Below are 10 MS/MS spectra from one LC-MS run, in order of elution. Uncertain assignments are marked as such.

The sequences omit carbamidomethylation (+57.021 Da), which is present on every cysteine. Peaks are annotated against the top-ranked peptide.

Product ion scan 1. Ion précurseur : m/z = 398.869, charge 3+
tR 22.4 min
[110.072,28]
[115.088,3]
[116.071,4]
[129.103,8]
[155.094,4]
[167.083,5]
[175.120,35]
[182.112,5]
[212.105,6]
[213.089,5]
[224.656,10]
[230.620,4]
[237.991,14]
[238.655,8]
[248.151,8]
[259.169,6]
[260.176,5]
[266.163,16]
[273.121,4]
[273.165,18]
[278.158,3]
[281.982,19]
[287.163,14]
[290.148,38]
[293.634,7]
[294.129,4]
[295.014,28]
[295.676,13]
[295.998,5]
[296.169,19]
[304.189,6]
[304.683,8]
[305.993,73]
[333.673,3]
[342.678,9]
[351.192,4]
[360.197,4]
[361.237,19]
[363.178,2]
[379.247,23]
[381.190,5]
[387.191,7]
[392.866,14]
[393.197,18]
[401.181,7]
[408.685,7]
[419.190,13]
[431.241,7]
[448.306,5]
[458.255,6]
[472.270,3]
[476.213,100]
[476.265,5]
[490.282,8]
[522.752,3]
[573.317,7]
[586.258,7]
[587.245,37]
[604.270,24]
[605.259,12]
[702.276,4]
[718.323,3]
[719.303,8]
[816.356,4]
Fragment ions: y1+ 175.120 | y2+ 290.148 | y3+ 419.190 | y4+ 476.213 | y5+ 604.270 | y6+ 719.303 | y7+ 816.356 | y7++ 408.685 | b2+ 266.163 | b3+ 379.247 | b4++ 238.655 | b5++ 296.169 | b6++ 360.197 | y2-NH3+ 273.121 | y3-H2O+ 401.181 | y5-H2O+ 586.258 | y5-NH3+ 587.245 | y5-H2O++ 293.634 | y5-NH3++ 294.129 | y6-NH3+ 702.276 | b2-H2O+ 248.151 | b3-H2O+ 361.237 | b5-H2O+ 573.317 | b5-H2O++ 287.163 | b6-H2O++ 351.192 | prec-H2O+++ 392.866 | prec-NH3+++ 393.197 | int(PN[Deamidated]) 213.089 | Imm-H 110.072
Call: HKLPN[Deamidated]QGEDR
ID confidence: 0.95
Modifications: deamidation on N5
Explained intensity: 60%
Observed mass: 1193.585 Da

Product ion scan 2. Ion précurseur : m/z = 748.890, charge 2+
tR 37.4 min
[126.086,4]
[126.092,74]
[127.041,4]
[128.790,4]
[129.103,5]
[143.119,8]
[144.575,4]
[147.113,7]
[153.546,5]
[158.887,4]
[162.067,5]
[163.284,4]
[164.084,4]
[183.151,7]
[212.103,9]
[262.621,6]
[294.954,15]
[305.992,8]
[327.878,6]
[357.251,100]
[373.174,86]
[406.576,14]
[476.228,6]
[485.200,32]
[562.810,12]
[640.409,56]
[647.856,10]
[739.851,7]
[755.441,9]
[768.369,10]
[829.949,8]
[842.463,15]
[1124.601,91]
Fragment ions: y1+ 147.113 | y3+ 357.251 | y6+ 640.409 | y7+ 755.441 | y8+ 842.463 | y11+ 1124.601 | y11++ 562.810 | b3+ 373.174 | y1-H2O+ 129.103 | int(PN) 212.103 | int(PNASD) 485.200
Call: [Acetyl]-SDKPNASDPSVPLK
ID confidence: 0.85
Modifications: acetylation on the N-terminus
Explained intensity: 66%
Observed mass: 1495.765 Da

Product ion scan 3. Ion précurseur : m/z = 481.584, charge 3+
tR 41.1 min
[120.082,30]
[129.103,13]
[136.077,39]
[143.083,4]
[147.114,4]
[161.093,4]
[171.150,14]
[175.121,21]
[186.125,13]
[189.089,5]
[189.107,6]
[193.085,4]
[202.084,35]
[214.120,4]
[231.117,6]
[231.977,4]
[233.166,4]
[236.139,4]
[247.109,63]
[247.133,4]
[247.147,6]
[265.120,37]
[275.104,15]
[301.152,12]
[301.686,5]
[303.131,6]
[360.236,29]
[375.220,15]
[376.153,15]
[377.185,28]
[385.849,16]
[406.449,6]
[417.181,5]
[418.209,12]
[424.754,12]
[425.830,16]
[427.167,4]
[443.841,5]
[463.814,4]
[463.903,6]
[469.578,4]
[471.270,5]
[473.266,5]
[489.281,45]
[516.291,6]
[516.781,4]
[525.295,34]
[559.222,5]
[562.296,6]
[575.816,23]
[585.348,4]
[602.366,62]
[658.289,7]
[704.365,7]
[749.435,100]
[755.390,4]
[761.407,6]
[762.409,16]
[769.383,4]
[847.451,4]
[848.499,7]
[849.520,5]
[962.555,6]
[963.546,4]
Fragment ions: y1+ 175.121 | y3+ 360.236 | y4+ 489.281 | y5+ 602.366 | y5++ 301.686 | y6+ 749.435 | y6++ 375.220 | y7+ 848.499 | y7++ 424.754 | y8+ 962.555 | y9++ 525.295 | y10++ 575.816 | y4-H2O+ 471.270 | y8-NH3++ 473.266 | y9-H2O++ 516.291 | y9-NH3++ 516.781 | b2-H2O+ 275.104 | b3-H2O+ 376.153 | a2+ 265.120 | int(TS-CO) 161.093 | int(GK) 186.125 | int(TS) 189.089 | int(SN) 202.084 | int(NV) 214.120 | int(VF) 247.147 | int(SNV) 301.152 | int(TSN) 303.131 | Imm-F 120.082 | Imm-Y 136.077
Call: EYTSNVFLQ[Deamidated]GKR
ID confidence: 0.99
Modifications: deamidation on Q9
Explained intensity: 66%
Observed mass: 1441.730 Da

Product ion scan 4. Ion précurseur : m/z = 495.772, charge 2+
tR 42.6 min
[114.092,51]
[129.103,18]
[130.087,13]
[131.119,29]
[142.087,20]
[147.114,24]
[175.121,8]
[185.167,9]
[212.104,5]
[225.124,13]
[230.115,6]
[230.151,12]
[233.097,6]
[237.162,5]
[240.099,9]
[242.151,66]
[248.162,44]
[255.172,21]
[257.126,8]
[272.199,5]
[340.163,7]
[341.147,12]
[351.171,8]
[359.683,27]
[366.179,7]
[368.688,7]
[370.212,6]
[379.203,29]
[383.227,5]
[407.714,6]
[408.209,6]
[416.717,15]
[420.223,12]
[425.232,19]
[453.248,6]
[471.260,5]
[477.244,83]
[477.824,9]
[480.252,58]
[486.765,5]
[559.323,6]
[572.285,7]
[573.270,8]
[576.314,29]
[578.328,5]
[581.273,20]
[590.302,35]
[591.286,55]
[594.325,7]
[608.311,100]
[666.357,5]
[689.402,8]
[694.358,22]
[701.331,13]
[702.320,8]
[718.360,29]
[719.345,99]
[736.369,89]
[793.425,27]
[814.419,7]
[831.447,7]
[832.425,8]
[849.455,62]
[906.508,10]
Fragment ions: y1+ 147.114 | y2+ 248.162 | y3+ 379.203 | y4+ 480.252 | y5+ 608.311 | y6+ 736.369 | y6++ 368.688 | y7+ 849.455 | y7++ 425.232 | b1+ 142.087 | b2+ 255.172 | b3+ 383.227 | y1-H2O+ 129.103 | y1-NH3+ 130.087 | y2-H2O+ 230.151 | y5-H2O+ 590.302 | y5-NH3+ 591.286 | y6-H2O+ 718.360 | y6-NH3+ 719.345 | y6-H2O++ 359.683 | y7-H2O+ 831.447 | y7-NH3+ 832.425 | y7-NH3++ 416.717 | b2-H2O+ 237.162 | b5-H2O+ 594.325 | a1+ 114.092 | prec-H2O++ 486.765 | int(QT-H2O) 212.104 | int(QT) 230.115 | int(TM) 233.097 | int(LQ) 242.151 | int(QQ) 257.126 | int(LQQ) 370.212 | int(LQQT) 471.260
Call: [Acetyl]-VLQQTMTK
ID confidence: 0.99
Modifications: acetylation on the N-terminus
Explained intensity: 70%
Observed mass: 989.529 Da

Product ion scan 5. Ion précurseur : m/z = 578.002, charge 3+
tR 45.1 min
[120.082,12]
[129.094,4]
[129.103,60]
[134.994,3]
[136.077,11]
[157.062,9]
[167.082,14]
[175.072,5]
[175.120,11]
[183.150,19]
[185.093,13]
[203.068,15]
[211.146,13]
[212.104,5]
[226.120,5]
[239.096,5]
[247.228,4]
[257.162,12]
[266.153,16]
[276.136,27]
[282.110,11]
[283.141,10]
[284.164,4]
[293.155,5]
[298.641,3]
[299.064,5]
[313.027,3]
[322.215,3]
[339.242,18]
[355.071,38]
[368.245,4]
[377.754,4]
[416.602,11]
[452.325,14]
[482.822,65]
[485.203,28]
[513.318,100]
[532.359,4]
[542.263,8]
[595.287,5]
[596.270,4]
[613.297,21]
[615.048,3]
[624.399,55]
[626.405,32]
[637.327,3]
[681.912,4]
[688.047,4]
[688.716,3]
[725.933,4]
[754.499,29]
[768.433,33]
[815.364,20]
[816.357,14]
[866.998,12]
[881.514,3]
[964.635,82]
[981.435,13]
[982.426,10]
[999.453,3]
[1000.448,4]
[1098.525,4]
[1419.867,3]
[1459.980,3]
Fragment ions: y1+ 175.120 | y4+ 513.318 | y4++ 257.162 | y5+ 626.405 | y6+ 754.499 | y6++ 377.754 | y8+ 964.635 | y8++ 482.822 | y9++ 532.359 | y11++ 624.399 | y12++ 681.912 | b2+ 212.104 | b3+ 283.141 | b5+ 485.203 | int(PS-H2O) 167.082 | int(SD-CO) 175.072 | int(PL-CO) 183.150 | int(PS) 185.093 | int(SD) 203.068 | int(PL) 211.146 | int(PSV-H2O) 266.153 | int(PSV) 284.164 | int(PLK) 339.242 | int(PLKI) 452.325
Call: PNASDPSVPLKIPLQR
ID confidence: 0.99
Modifications: none
Explained intensity: 59%
Observed mass: 1730.984 Da

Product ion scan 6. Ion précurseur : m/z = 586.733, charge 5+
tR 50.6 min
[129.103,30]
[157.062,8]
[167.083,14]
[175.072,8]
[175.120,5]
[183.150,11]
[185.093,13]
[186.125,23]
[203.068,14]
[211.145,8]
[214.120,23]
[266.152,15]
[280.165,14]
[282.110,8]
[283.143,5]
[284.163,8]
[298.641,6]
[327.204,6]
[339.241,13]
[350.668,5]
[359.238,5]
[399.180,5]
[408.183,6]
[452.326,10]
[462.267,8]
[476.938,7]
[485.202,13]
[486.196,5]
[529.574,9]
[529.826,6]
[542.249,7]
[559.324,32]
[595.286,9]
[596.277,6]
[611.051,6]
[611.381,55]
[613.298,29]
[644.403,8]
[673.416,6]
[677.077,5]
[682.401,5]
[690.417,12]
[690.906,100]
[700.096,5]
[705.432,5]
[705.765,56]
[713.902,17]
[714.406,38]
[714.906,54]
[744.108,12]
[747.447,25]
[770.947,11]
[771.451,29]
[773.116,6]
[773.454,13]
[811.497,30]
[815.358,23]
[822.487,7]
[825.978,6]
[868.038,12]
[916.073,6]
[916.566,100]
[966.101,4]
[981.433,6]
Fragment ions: y1+ 175.120 | y4+ 462.267 | y5+ 559.324 | y5++ 280.165 | y12++ 690.906 | y13++ 747.447 | y14++ 811.497 | y15++ 868.038 | y16++ 916.566 | y16+++ 611.381 | y17++ 966.101 | y17+++ 644.403 | y18+++ 673.416 | y19+++ 705.765 | y20+++ 744.108 | y21+++ 773.116 | b2+ 203.068 | b6+ 613.298 | b7++ 350.668 | b8+ 815.358 | b8++ 408.183 | b6-H2O+ 595.286 | b6-NH3+ 596.277 | b6-NH3++ 298.641 | b8-H2O++ 399.180 | b10-H2O+ 981.433 | a2+ 175.072 | int(PS-H2O) 167.083 | int(PL-CO) 183.150 | int(PS) 185.093 | int(PL) 211.145 | int(PSV-H2O) 266.152 | int(PNA) 283.143 | int(PSV) 284.163 | int(PLK) 339.241 | int(PLKI) 452.326 | int(PNASD) 485.202 | y21+++ isotope 773.454
Call: SDKPNASDPSVPLKIPLQRN[Deamidated]VIPSVTR
ID confidence: 0.70
Next best: SDKPNASDPSVPLKIPLQ[Deamidated]RNVIPSVTR (0.30)
Observed mass: 2928.629 Da

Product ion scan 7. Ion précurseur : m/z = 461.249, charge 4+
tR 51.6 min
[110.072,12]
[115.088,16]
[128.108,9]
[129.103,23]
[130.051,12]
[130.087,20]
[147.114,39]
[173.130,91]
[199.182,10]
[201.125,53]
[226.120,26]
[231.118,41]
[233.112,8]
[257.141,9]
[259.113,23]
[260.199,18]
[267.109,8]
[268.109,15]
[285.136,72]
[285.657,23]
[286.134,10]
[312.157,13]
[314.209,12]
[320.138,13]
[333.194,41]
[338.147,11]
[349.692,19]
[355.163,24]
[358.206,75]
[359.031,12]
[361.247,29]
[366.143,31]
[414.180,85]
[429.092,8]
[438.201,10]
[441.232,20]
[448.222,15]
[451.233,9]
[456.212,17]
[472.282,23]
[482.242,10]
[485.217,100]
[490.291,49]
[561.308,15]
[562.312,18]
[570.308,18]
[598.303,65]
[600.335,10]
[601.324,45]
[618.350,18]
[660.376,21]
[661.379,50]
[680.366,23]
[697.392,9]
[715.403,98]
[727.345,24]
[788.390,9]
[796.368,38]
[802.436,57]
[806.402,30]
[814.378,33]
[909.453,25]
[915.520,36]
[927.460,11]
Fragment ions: y1+ 147.114 | y2+ 260.199 | y3+ 361.247 | y4+ 490.291 | y5+ 618.350 | y6+ 715.403 | y6++ 358.206 | y7+ 802.436 | y8+ 915.520 | b2+ 285.136 | b3+ 414.180 | b4+ 485.217 | b5+ 598.303 | b6+ 727.345 | b7+ 814.378 | b8+ 927.460 | y1-H2O+ 129.103 | y1-NH3+ 130.087 | y4-H2O+ 472.282 | y5-H2O+ 600.335 | y5-NH3+ 601.324 | y6-H2O+ 697.392 | y6-NH3++ 349.692 | b7-H2O+ 796.368 | b8-H2O+ 909.453 | a2+ 257.141 | a5+ 570.308 | int(SI-CO) 173.130 | int(SI) 201.125 | int(PQ) 226.120 | int(HE) 267.109 | int(SIL) 314.209 | int(HEA-H2O) 320.138 | int(HEA) 338.147 | int(PQE) 355.163 | int(HEAL) 451.233 | int(PQET) 456.212 | Imm-H 110.072
Call: FHEALESILSPQETLK
ID confidence: 0.99
Modifications: none
Explained intensity: 73%
Observed mass: 1840.967 Da

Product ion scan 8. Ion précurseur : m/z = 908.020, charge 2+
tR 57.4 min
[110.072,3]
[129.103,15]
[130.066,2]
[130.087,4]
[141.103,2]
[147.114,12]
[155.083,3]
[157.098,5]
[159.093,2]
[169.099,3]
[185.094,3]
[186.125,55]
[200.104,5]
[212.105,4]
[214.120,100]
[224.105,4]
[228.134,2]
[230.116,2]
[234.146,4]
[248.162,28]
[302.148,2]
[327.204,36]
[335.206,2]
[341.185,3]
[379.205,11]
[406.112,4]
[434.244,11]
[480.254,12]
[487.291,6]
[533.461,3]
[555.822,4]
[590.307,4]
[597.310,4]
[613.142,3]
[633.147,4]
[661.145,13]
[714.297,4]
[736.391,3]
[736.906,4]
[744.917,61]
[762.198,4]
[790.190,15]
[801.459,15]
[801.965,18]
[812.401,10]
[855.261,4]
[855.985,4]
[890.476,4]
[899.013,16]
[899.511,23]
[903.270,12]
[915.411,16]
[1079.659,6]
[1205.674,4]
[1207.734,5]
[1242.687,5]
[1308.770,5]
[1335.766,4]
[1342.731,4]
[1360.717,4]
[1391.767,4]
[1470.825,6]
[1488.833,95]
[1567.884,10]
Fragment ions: y1+ 147.114 | y2+ 248.162 | y3+ 379.205 | y4+ 480.254 | y10+ 1205.674 | y12+ 1391.767 | y13+ 1488.833 | y13++ 744.917 | y14++ 801.459 | b2+ 214.120 | b3+ 327.204 | b10+ 1079.659 | b11+ 1207.734 | b12+ 1335.766 | b14+ 1567.884 | y1-H2O+ 129.103 | y1-NH3+ 130.087 | y5-H2O+ 590.307 | y13-H2O+ 1470.825 | a2+ 186.125 | prec-H2O++ 899.013 | prec-NH3++ 899.511 | int(PS-CO) 157.098 | int(PS) 185.094 | int(QT-H2O) 212.105 | int(QT) 230.116 | y14++ isotope 801.965
Call: NVIPSVTRVLQQTMTK
ID confidence: 0.99
Modifications: none
Explained intensity: 75%
Observed mass: 1814.025 Da

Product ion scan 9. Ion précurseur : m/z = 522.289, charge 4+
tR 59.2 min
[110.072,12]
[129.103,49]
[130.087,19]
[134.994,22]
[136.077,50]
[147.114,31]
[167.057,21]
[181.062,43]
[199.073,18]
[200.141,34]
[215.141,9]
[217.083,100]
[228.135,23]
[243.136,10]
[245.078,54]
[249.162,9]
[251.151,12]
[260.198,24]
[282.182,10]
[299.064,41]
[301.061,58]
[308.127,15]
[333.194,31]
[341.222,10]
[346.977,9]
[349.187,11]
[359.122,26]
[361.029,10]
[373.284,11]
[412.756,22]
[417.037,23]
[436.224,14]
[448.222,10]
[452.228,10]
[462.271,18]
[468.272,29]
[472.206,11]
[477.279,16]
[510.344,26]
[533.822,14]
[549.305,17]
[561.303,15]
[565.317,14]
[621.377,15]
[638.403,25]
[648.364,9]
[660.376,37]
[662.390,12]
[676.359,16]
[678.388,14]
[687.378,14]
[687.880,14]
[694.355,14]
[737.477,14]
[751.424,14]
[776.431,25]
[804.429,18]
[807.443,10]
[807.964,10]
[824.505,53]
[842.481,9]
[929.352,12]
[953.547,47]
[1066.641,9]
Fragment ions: y1+ 147.114 | y2+ 260.198 | y3+ 373.284 | y4+ 510.344 | y5+ 638.403 | y6+ 737.477 | y7+ 824.505 | y7++ 412.756 | y8+ 953.547 | y8++ 477.279 | y9+ 1066.641 | y9++ 533.822 | y12++ 687.378 | y13++ 751.424 | y14++ 807.964 | b2+ 245.078 | b3+ 359.122 | b4+ 472.206 | y1-H2O+ 129.103 | y1-NH3+ 130.087 | y5-NH3+ 621.377 | y8-H2O++ 468.272 | a2+ 217.083 | int(NL-CO) 200.141 | int(IE-CO) 215.141 | int(NL) 228.135 | int(IE) 243.136 | int(HI) 251.151 | int(SGY) 308.127 | int(NLL) 341.222 | int(KSGY) 436.224 | int(SVQH) 452.228 | Imm-H 110.072 | Imm-Y 136.077 | y12++ isotope 687.880
Call: DENLLKSGYIESVQHILK
ID confidence: 0.99
Modifications: none
Explained intensity: 60%
Observed mass: 2085.127 Da

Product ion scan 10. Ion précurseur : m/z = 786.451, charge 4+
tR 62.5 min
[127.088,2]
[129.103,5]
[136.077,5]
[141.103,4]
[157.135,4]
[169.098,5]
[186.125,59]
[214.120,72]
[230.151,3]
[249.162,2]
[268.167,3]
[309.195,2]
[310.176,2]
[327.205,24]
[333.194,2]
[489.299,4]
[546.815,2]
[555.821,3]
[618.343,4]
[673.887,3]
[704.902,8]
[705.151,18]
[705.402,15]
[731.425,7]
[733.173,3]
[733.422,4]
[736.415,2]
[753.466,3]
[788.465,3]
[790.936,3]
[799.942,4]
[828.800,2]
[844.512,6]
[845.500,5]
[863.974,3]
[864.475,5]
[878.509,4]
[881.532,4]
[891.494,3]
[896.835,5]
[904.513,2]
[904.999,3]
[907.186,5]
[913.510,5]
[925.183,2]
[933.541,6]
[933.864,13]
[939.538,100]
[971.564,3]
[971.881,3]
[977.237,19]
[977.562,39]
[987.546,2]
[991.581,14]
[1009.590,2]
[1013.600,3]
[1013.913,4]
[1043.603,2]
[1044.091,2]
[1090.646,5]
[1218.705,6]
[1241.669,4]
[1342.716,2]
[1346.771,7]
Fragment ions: y2+ 333.194 | y3+ 489.299 | y4+ 618.343 | y5+ 731.425 | y6+ 844.512 | y7+ 991.581 | y8+ 1090.646 | y9+ 1218.705 | y10+ 1346.771 | y10++ 673.887 | y12++ 788.465 | y14++ 904.513 | y22+++ 907.186 | y23+++ 939.538 | y23++++ 704.902 | y24+++ 977.237 | y24++++ 733.173 | b2+ 214.120 | b3+ 327.205 | y1-H2O+ 129.103 | b3-H2O+ 309.195 | b3-NH3+ 310.176 | a2+ 186.125 | int(TK) 230.151 | y23++++ isotope 705.151 | y23++++ 2nd isotope 705.402 | y24++++ isotope 733.422
Call: NVIPSVTRVLQQTMTKQQVFLLERWK
ID confidence: 0.99
Modifications: none
Explained intensity: 70%
Observed mass: 3141.775 Da

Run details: Biological source: Homo sapiens. Enzyme: trypsin. MS/MS fragmentation: HCD.